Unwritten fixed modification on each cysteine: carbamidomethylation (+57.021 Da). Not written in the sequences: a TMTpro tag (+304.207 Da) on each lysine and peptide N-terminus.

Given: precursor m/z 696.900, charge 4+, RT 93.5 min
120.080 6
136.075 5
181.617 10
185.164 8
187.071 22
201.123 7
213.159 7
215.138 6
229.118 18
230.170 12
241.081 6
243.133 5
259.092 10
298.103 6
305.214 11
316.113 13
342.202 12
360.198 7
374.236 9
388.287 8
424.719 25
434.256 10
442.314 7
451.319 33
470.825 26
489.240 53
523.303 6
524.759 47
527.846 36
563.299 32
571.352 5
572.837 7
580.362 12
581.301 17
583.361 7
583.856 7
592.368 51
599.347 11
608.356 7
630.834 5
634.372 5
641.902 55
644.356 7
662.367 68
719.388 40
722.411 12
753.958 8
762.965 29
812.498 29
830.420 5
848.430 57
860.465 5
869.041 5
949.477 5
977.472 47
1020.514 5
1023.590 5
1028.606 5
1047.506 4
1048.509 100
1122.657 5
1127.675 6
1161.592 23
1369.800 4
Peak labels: 1048.509 b7 | 662.367 b3 | 848.430 b5 | 641.902 y6^2 | 592.368 y5^2 | 977.472 b6 | 719.388 b4 | 527.846 y4^2 | 451.319 y1 | 563.299 b2 | 762.965 y8^2 | 812.498 y9^2 | 470.825 y3^2 | 1161.592 b8 | 187.071 internal-GE | 229.118 internal-EV | 316.113 internal-GEE | 342.202 internal-IVE | 305.214 cleaved tag | 434.256 b1 | 259.092 internal-EE | 753.958 y8-18^2 | 185.164 internal-IV-28 | 583.856 y5-17^2 | 583.361 y5-18^2 | 442.314 y2^2 | 201.123 internal-EV-28 | 213.159 internal-IV | 644.356 b3-18 | 298.103 internal-GEE-18 | 241.081 internal-EE-18 | 215.138 internal-EL-28 | 949.477 a6 | 869.041 y10^2 | 243.133 internal-EL | 1020.514 a7 | 830.420 b5-18 | 634.372 a3
Hits: {"EEVGEEAIVELVENGKK": "99%"}
Elemental formula: C104[13C]21H209N23[15N]6O40 | Bond coverage: 15 of 16 | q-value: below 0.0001

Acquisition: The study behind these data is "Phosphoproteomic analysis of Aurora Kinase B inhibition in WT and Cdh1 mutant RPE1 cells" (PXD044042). Sample species: Homo sapiens. Experimental condition: strain: RPE1; material: cells; tmt mix: wild type and Cdh1 mutant, barasertib and untreated. Digest: trypsin. The fragmentation method was HCD, and the measurements were made on Orbitrap Eclipse.